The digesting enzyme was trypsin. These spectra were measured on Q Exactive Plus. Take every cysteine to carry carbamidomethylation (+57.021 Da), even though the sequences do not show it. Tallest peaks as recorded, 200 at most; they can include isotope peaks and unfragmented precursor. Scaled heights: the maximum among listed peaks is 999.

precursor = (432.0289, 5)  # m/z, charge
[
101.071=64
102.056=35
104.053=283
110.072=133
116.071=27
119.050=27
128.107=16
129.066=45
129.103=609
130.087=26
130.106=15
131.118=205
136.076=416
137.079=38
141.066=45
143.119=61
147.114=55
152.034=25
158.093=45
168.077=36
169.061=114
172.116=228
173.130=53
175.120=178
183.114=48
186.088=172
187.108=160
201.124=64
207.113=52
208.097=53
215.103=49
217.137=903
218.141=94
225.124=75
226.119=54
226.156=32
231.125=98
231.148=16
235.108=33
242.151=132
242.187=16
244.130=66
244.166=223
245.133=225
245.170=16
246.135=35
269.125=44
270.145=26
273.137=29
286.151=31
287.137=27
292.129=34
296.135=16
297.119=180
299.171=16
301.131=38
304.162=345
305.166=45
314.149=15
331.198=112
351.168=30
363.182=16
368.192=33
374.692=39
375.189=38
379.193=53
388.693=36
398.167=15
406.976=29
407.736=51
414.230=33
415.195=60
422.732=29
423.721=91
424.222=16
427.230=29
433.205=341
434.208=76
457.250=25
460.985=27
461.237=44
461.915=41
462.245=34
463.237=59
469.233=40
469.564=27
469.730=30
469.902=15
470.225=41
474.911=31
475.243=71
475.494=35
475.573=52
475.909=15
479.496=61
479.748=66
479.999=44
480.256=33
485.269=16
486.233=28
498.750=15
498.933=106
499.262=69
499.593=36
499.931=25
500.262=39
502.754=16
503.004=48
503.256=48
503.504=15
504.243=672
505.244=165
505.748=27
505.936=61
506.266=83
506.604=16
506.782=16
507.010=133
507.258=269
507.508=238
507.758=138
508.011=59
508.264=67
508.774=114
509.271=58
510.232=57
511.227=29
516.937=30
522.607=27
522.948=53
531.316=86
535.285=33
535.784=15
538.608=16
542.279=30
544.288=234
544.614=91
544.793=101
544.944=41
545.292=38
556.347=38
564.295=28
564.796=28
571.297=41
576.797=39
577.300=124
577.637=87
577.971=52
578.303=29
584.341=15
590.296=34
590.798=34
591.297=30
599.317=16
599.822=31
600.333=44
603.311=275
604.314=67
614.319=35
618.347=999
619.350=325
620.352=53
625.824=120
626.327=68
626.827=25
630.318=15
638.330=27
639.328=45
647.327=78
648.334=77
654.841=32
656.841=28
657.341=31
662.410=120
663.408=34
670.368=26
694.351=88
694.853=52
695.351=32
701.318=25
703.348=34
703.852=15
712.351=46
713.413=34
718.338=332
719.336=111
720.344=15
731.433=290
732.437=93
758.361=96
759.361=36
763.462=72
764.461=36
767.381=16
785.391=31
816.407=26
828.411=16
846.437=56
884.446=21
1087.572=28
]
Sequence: LQGQVDKHYAGLKDVAEER, very high, 99%
Mods: none; Monoisotopic mass: 2155.1022 Da; Precursor error: +2.7 ppm; Matched intensity: 32%; Bond coverage: 14 of 18
Peak annotations:
101.071,Q immonium
102.056,E immonium
110.072,H immonium
136.076,Y immonium
137.079,Y immonium M+1
158.093,y1-NH3
175.120,y1
225.124,b2-NH3
242.151,b2
286.151,y2-H2O
287.137,y2-NH3
292.129,internal-YAG
299.171,b3
304.162,y2
305.166,y2 M+1
314.149,internal-QGQ
415.195,y3-H2O
423.721,y7^2
424.222,y7^2 M+1
427.230,b4
463.237,y12^3
480.256,internal-VDKH
486.233,y4-H2O
500.262,internal-KHYA
504.243,y4
505.244,y4 M+1
505.936,y13^3
506.266,y13^3 M+1
506.604,y13^3 M+2
508.774,y9^2
509.271,y9^2 M+1
544.288,y10^2
544.793,y10^2 M+1
545.292,y10^2 M+2
577.300,y15^3
577.637,y15^3 M+1
577.971,y15^3 M+2
578.303,y15^3 M+3
590.296,b11-H2O^2
590.798,b11-H2O^2 M+1
591.297,b11-H2O^2 M+2
603.311,y5
604.314,y5 M+1
625.824,y11^2
626.327,y11^2 M+1
626.827,y11^2 M+2
694.351,y12^2
694.853,y12^2 M+1
695.351,y12^2 M+2
701.318,y6-NH3
718.338,y6
719.336,y6 M+1
720.344,y6 M+2
846.437,y7
1087.572,y10
Likely interfering peptide: MLSSISPK, 2+, precursor 431.74. Ions: y1 147.114, y2 244.166, b2 245.133, y3 331.198, y5 531.316, y6 618.347, y7 731.433